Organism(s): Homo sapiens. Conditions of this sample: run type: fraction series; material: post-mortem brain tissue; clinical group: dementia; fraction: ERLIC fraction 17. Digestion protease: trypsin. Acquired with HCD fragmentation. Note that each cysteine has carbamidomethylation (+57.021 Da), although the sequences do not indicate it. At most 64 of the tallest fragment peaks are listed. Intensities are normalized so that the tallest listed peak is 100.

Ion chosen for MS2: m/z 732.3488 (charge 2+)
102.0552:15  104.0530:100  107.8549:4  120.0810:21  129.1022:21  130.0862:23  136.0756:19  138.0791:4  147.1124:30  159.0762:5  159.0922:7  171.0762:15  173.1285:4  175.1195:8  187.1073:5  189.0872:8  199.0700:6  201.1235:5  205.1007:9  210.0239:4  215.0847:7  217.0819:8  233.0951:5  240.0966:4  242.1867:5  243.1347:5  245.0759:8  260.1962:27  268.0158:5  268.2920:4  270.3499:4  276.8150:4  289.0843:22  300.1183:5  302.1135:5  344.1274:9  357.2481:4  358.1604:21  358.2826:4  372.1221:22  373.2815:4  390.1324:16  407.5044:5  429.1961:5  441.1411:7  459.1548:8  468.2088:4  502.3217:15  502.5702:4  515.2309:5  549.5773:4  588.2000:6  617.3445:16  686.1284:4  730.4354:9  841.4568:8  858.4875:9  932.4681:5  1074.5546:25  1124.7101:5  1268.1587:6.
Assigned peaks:
y1: 147.1124
y2: 260.1962
y3: 373.2815
y4: 502.3217
y5: 617.3445
y6: 730.4354
y7: 858.4875
y9: 1074.5546
b2: 289.0843
b3: 390.1324
y1-H2O: 129.1022
y1-NH3: 130.0862
y2-H2O: 242.1867
y7-NH3: 841.4568
b3-H2O: 372.1221
b4-H2O: 459.1548
b5-H2O: 588.2000
int TS-H2O: 171.0762
int TS: 189.0872
int SE-H2O: 199.0700
int MT-CO: 205.1007
int MT-H2O: 215.0847
int SE: 217.0819
int MT: 233.0951
int EI: 243.1347
int DE: 245.0759
int LDE: 358.1604
imm E: 102.0552
imm M: 104.0530
Peptide call: [+42.0106]-DMTSEQLDEILK
Confidence: almost certain
Other candidates: none found
Modified residues: acetylation on the N-terminus
Monoisotopic mass: 1462.6861 Da
Mass error: -2.1 ppm
Share of listed intensity explained: 72%
Organism: Homo sapiens
Order not shown by the fragments: D1-M2, S4-E5